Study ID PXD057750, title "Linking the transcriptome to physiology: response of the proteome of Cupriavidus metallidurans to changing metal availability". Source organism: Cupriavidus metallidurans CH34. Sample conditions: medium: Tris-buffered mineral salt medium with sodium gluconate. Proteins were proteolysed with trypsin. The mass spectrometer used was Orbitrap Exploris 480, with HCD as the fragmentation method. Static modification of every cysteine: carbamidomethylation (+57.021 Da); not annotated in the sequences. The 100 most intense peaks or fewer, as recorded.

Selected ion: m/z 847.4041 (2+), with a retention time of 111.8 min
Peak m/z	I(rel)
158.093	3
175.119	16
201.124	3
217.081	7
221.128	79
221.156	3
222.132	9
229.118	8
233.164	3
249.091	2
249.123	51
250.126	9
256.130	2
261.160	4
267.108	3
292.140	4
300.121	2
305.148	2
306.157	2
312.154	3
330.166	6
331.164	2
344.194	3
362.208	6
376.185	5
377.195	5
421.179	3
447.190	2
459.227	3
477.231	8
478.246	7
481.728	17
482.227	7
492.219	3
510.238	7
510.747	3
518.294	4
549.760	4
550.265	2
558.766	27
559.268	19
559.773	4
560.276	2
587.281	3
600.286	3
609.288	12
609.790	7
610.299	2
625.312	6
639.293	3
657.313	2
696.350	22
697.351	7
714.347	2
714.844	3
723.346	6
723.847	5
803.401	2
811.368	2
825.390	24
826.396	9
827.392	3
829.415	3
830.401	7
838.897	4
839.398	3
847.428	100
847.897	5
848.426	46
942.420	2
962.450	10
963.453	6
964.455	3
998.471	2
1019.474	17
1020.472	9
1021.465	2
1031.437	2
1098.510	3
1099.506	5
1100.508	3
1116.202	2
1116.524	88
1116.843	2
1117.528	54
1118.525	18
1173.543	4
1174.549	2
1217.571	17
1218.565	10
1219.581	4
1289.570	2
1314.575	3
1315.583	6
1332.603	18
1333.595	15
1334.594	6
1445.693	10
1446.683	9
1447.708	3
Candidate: TFLDTPGHEAFTAMR 0.99
Modified residues: none | Mass error: +0.4 ppm | Intensity explained: 76% | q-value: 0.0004 | Protein match: Translation initiation factor IF-2 (infB, Q1LLR6) | Position in protein: 531-545 | Species: Cupriavidus metallidurans | Order not fixed by the main ion series: T1-F2
Annotation:
- y10, 1116.524
- a2, 221.128
- y10 iso1, 1117.528
- b2, 249.123
- y10(2+), 558.766
- y7, 825.390
- y6, 696.350
- y10(2+) iso1, 559.268
- y12, 1332.603
- y10 iso2, 1118.525
- y8(2+), 481.728
- y9, 1019.474
- y11, 1217.571
- y1, 175.119
- y12 iso1, 1333.595
- y11(2+), 609.288
- y11 iso1, 1218.565
- y13, 1445.693
- y8, 962.450
- a2 iso1, 222.132
- y7 iso1, 826.396
- b2 iso1, 250.126
- y9 iso1, 1020.472
- b4, 477.231
- internal LD, 229.118
- y4, 478.246
- y6 iso1, 697.351
- internal DT, 217.081
- y8(2+) iso1, 482.227
- y11(2+) iso1, 609.790
- y9(2+), 510.238
- y13(2+), 723.346
- y12-17, 1315.583
- internal LDT, 330.166
- b3, 362.208
- y12 iso2, 1334.594
- y5, 625.312
- y8 iso1, 963.453
- internal FLD, 376.185
- y3, 377.195
- y10-17, 1099.506
- y13(2+) iso1, 723.847
- y10-18(2+), 549.760
- internal FL, 261.160
- y10(2+) iso2, 559.773
- precursor-17(2+), 838.897
- internal PGH, 292.140
- internal LDT-18, 312.154
- internal FL-28, 233.164
- internal PGHEA, 492.219
- y10-17 iso1, 1100.508
- y8 iso2, 964.455
- y12-18, 1314.575
- precursor-17(2+) iso1, 839.398
- internal HE, 267.108
- y7 iso2, 827.392
- internal LD-28, 201.124
- b3-18, 344.194
- y11-18(2+), 600.286
- b4-18, 459.227
- y10-18, 1098.510
- y1-17, 158.093
- y10(2+) iso3, 560.276
- y2, 306.157
- b7-18, 714.347
- y10-18(2+) iso1, 550.265
- internal TPG, 256.130